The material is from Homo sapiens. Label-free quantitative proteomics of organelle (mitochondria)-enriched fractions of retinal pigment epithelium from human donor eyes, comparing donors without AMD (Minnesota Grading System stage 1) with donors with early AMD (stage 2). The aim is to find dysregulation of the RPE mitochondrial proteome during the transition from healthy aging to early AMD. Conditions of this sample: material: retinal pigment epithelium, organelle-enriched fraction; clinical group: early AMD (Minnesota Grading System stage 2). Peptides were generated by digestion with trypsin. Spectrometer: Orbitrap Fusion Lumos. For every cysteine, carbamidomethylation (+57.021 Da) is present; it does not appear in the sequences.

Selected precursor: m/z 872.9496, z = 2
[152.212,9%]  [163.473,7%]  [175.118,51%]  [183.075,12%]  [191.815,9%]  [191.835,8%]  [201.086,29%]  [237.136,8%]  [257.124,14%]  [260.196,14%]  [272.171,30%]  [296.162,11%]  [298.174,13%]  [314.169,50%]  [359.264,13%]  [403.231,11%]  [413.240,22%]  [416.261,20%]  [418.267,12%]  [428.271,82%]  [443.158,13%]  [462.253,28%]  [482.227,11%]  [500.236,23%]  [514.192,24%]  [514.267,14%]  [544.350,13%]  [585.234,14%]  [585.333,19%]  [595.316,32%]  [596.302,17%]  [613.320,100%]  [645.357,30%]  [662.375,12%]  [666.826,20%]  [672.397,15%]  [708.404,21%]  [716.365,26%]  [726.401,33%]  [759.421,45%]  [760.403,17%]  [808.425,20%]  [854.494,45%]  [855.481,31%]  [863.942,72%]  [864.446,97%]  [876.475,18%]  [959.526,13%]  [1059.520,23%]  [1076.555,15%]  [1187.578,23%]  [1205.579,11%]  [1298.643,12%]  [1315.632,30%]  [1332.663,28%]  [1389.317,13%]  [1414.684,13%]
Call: EALVQQAEVFSDRPR
Certainty: confident, 99%
PTMs: none; Elemental formula: C75H121N23O25; Precursor error: -3.3 ppm; Intensity explained: 48%; Bond coverage: 9 of 14; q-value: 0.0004; Protein: Cytochrome P450 2U1 (CYP2U1, Q7Z449); Residues: 138-152; Organism: Homo sapiens; Precursor neutral mass: 1743.885 Da; Residues the ladder does not order: A7-E8, V9-D12
What each peak is:
[152.212,9%][none]  [163.473,7%][none]  [175.118,51%][y(1)+]  [183.075,12%][b(2)-H2O+]  [191.815,9%][none]  [191.835,8%][none]  [201.086,29%][b(2)+]  [237.136,8%][none]  [257.124,14%][int(QQ)]  [260.196,14%][none]  [272.171,30%][y(2)+]  [296.162,11%][b(3)-H2O+]  [298.174,13%][none]  [314.169,50%][b(3)+]  [359.264,13%][none]  [403.231,11%][none]  [413.240,22%][b(4)+]  [416.261,20%][none]  [418.267,12%][none]  [428.271,82%][y(3)+]  [443.158,13%][none]  [462.253,28%][none]  [482.227,11%][none]  [500.236,23%][none]  [514.192,24%][none]  [514.267,14%][none]  [544.350,13%][none]  [585.234,14%][none]  [585.333,19%][none]  [595.316,32%][none]  [596.302,17%][none]  [613.320,100%][none]  [645.357,30%][none]  [662.375,12%][none]  [666.826,20%][y(11)++]  [672.397,15%][none]  [708.404,21%][none]  [716.365,26%][y(12)++]  [726.401,33%][none]  [759.421,45%][none]  [760.403,17%][none]  [808.425,20%][y(14)++]  [854.494,45%][none]  [855.481,31%][none]  [863.942,72%][prec-H2O++]  [864.446,97%][prec-NH3++]  [876.475,18%][y(7)+]  [959.526,13%][none]  [1059.520,23%][y(9)-NH3+]  [1076.555,15%][y(9)+]  [1187.578,23%][y(10)-NH3+]  [1205.579,11%][none]  [1298.643,12%][none]  [1315.632,30%][y(11)-NH3+]  [1332.663,28%][y(11)+]  [1389.317,13%][none]  [1414.684,13%][y(12)-NH3+]